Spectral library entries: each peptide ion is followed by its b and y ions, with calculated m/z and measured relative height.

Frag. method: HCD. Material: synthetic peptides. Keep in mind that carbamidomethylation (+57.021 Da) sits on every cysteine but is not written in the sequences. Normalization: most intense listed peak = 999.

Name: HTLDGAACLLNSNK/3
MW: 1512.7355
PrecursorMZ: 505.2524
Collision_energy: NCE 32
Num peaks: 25
147.113 160 y1
234.116 20 b4++
239.114 140 b2
261.156 140 y2
288.161 30 y5++
298.145 90 b6++
333.664 160 b7++
344.703 10 y6++
348.188 270 y3
352.198 30 b3
424.718 110 y7++
460.237 20 y8++
462.231 629 y4
467.225 100 b4
524.246 370 b5
575.315 969 y5
595.283 999 b6
638.322 110 y12++
666.321 649 b7
688.399 609 y6
826.351 360 b8
848.429 350 y7
919.467 70 y8
939.435 120 b9
1052.519 20 b10

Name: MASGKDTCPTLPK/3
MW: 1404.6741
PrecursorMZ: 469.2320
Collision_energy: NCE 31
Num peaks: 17
147.113 210 y1
203.085 200 b2
244.166 999 y2
278.179 50 y5++
290.117 20 b3
357.250 80 y3
458.297 10 y4
530.279 100 y9++
555.350 280 y5
558.790 100 y10++
602.306 370 y11++
637.824 370 y12++
691.308 20 b7
715.381 60 y6
816.428 110 y7
931.455 200 y8
1116.572 10 y10

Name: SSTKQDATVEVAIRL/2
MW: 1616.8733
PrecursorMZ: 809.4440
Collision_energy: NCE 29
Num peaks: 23
132.102 90 y1
288.203 130 y2
401.287 70 y3
404.214 110 b4
472.324 230 y4
532.273 250 b5
571.393 160 y5
647.299 200 b6
671.888 420 y12++
700.435 220 y6
718.337 80 b7
722.412 210 y13++
743.897 130 b14++
765.928 50 y14++
799.504 220 y7
819.384 60 b8
900.551 300 y8
918.453 50 b9
971.588 390 y9
1086.615 729 y10
1214.674 999 y11
1217.601 60 b12
1342.769 70 y12

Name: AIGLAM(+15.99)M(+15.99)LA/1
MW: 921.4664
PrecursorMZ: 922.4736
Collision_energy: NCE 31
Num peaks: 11
185.128 150 b2
242.150 999 b3
350.174 669 y3
355.234 180 b4
426.271 310 b5
497.210 859 y4
568.247 320 y5
573.307 470 b6
720.342 659 b7
738.352 200 y7
833.426 170 b8

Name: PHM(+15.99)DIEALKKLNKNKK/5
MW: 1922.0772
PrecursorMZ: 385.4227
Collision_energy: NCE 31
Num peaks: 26
118.063 30 b2++
147.113 639 y1
191.581 70 b3++
235.119 999 b2
249.094 420 b4++
275.208 150 y2
316.198 40 y5++
370.158 60 b6++
371.920 30 y9+++
372.740 70 y6++
382.154 120 b3
389.251 190 y3
395.599 130 y10+++
436.787 200 y7++
438.614 60 y11+++
476.308 40 y12+++
497.181 589 b4
500.835 290 y8++
517.346 80 y4
592.896 160 y10++
610.265 130 b5
631.389 130 y5
657.417 100 y11++
739.308 60 b6
744.473 130 y6
872.568 80 y7

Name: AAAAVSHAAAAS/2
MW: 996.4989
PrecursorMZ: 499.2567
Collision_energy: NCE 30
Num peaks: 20
106.050 480 y1
143.081 909 b2
177.087 400 y2
214.119 599 b3
248.124 60 y3
285.156 300 b4
340.180 120 b8++
375.698 280 b9++
384.224 50 b5
411.217 80 b10++
527.257 70 y6
608.315 599 b7
614.289 210 y7
679.352 859 b8
713.358 190 y8
750.389 979 b9
784.395 320 y9
821.426 999 b10
855.432 330 y10
892.464 210 b11

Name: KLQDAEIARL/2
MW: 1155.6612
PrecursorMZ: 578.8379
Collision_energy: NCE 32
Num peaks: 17
132.102 30 y1
242.186 90 b2
288.203 20 y2
359.240 70 y3
370.245 60 b3
458.248 20 y8++
472.324 130 y4
485.272 70 b4
513.291 50 b9++
556.309 20 b5
601.367 130 y5
672.404 410 y6
685.352 30 b6
787.431 460 y7
798.436 20 b7
915.489 999 y8
1028.573 619 y9

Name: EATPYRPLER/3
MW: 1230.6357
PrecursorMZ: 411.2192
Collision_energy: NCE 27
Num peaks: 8
175.119 30 y1
201.087 20 b2
335.703 50 y5++
417.235 250 y6++
465.761 999 y7++
514.298 70 y4
516.285 190 y8++
551.804 50 y9++

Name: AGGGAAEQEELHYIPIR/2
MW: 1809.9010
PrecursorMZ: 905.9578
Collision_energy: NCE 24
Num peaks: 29
175.119 80 y1
243.109 40 b4
314.146 80 b5
385.183 60 b6
385.256 999 y3
498.340 330 y4
514.226 100 b7
642.284 50 b8
649.349 50 y10++
661.403 270 y5
713.870 110 y11++
749.388 180 y12++
771.327 80 b9
784.907 120 y13++
798.462 320 y6
813.418 100 y14++
841.928 240 y15++
870.439 100 y16++
900.369 100 b10
911.546 170 y7
1013.453 90 b11
1040.589 130 y8
1150.512 220 b12
1169.631 220 y9
1297.690 250 y10
1313.576 350 b13
1426.660 819 b14
1497.770 120 y12
1636.797 60 b16

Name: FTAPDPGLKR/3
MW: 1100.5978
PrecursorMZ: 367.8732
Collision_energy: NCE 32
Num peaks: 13
175.119 190 y1
237.163 20 y4++
249.123 40 b2
285.690 659 y5++
303.214 40 y2
343.203 20 y6++
391.730 110 y7++
416.298 70 y3
427.248 20 y8++
473.319 400 y4
570.372 999 y5
685.399 80 y6
782.452 50 y7

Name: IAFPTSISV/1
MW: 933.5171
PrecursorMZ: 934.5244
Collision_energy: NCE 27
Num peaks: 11
185.128 20 b2
205.118 20 y2
332.197 60 b3
405.234 20 y4
429.250 20 b4
530.297 50 b5
603.335 999 y6
617.329 240 b6
730.413 280 b7
750.403 330 y7
817.445 50 b8

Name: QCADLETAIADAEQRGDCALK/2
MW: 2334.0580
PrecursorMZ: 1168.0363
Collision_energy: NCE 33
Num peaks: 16
260.197 139 y2
289.096 361 b2
475.161 278 b4
491.265 389 y4
588.245 111 b5
717.287 166 b6
930.960 333 y17++
947.473 333 y8
1076.515 166 y9
1147.552 833 y10
1262.579 416 y11
1333.616 999 y12
1446.701 500 y13
1517.738 278 y14
1618.785 333 y15
1747.828 111 y16